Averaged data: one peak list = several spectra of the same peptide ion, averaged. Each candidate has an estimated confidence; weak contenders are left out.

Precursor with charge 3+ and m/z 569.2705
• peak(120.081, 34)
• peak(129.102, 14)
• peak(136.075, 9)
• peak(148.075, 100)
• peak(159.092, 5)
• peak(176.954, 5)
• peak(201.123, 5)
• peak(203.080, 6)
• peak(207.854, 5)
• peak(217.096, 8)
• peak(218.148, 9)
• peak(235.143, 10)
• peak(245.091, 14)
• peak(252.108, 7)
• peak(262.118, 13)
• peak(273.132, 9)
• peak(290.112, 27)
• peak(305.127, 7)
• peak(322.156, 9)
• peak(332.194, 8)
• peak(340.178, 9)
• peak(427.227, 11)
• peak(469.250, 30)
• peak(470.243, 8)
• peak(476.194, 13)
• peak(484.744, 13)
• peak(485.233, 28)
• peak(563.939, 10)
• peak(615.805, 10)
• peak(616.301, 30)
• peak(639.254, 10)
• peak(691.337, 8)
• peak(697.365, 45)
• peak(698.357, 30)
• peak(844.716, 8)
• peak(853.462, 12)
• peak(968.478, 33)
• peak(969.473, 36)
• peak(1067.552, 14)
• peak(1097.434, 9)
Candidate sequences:
1. F(+27.99)NWYVDGVEVHNAK (99%)
Modifications: formylation on F1
Theoretical neutral mass: 1704.7896 Da
Share of listed intensity explained: 74%
Bond coverage: 9 of 13
Peak labels:
218.148 → y2
332.194 → y3
469.250 → y4
697.365 → y6
853.462 → y8
427.227 → y8++
968.478 → y9
484.744 → y9++
1067.552 → y10
615.805 → y11++
290.112 → b2
476.194 → b3
639.254 → b4
129.102 → y1-H2O
201.123 → y2-NH3
340.178 → y6-H2O++
148.075 → a1
262.118 → a2
252.108 → int(HN)
120.081 → imm(F)
136.075 → imm(Y)
159.092 → imm(W)
698.357 → y6 M+1
969.473 → y9 M+1

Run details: Fragmentation technique: HCD.